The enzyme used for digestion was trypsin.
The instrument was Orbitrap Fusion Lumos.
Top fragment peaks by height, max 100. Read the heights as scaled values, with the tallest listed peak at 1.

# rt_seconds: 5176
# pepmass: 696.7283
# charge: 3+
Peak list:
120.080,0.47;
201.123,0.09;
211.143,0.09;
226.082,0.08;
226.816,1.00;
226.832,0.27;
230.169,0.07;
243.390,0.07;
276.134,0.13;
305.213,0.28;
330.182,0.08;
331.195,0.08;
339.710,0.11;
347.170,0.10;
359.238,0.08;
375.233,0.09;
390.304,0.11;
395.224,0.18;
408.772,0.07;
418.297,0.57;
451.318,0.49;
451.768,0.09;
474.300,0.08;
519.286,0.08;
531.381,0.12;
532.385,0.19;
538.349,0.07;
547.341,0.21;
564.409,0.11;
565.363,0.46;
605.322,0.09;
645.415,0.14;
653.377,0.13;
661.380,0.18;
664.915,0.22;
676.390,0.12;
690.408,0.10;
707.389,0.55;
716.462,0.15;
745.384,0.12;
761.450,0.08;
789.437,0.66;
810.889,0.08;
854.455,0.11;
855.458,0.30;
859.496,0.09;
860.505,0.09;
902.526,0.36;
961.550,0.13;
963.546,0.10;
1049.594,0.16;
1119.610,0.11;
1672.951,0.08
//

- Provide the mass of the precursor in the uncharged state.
  Take the m/z, subtract 1.00728, multiply what remains by 3, and you get 2087.163 Da.

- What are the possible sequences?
  1) [TMTpro]-LENQIFQAFQNK[TMTpro], secure

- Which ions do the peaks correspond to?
  451.318 is y(1); 565.363 is y(2); 418.297 is b(1); 547.341 is b(2); 661.380 is b(3); 789.437 is b(4); 902.526 is b(5); 1049.594 is b(6); 676.390 is y(3)-NH3; 390.304 is a(1); 761.450 is a(4); 347.170 is int FQA; 120.080 is imm. F; 305.213 is tag ion
Likely co-fragmented peptide: [TMTpro]-SSLDFLSATTNGLVLSR, 3+, precursor 695.72. Ions: 375.233 is y(3); 474.300 is y(4); 707.389 is b(4); 854.455 is b(5); 859.496 is y(8)